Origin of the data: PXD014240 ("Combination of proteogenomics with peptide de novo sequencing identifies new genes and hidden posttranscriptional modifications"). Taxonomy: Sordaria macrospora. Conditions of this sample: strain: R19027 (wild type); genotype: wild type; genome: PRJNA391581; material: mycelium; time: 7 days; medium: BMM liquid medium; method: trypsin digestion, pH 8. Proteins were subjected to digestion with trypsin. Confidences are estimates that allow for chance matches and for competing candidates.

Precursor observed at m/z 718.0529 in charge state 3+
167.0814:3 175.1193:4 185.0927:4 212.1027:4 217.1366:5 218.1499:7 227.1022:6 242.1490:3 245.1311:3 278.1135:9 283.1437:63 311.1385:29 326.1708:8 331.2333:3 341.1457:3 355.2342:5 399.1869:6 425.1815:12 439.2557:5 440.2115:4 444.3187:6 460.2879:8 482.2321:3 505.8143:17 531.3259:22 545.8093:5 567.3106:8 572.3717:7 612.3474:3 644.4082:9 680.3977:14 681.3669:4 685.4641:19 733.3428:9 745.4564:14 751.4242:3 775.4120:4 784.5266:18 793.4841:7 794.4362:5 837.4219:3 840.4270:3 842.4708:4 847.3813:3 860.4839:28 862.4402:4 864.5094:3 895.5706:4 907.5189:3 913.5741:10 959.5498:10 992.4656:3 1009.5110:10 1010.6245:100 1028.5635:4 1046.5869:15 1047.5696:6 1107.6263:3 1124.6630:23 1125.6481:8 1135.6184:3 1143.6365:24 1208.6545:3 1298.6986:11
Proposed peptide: GKQANLYSFPSVDTLATALR
How sure: very strong
Also possible: none in contention
Modifications: none
Molecular formula: C96H154N26O30
Calculated monoisotopic mass: 2151.1324 Da
Intensity explained: 26%
Cleavages seen: 12 of 19
Protein: 6-phosphogluconolactonase (SMACR_00174, A0A8S8ZIU3)
Position in protein: 2-21
Protein's organism: Sordaria macrospora
Ions assigned: y1 = 175.1193; y4 = 460.2879; y5 = 531.3259; y6 = 644.4082; y7 = 745.4564; y8 = 860.4839; y9 = 959.5498; y10 = 1046.5869; y11 = 1143.6365; b6 = 612.3474; b7 = 775.4120; b8 = 862.4402; b9 = 1009.5110; y8-H2O = 842.4708; y10-H2O = 1028.5635; b5-NH3 = 482.2321; int. PSVD = 399.1869
Apparently also in the isolation window: FYNPEVIQLIAK/2 at m/z 717.90, with y2 = 218.1499; b2 = 311.1385; y3 = 331.2333; b3 = 425.1815; y4 = 444.3187; y6 = 685.4641; y7 = 784.5266; y8 = 913.5741; y9 = 1010.6245; y10 = 1124.6630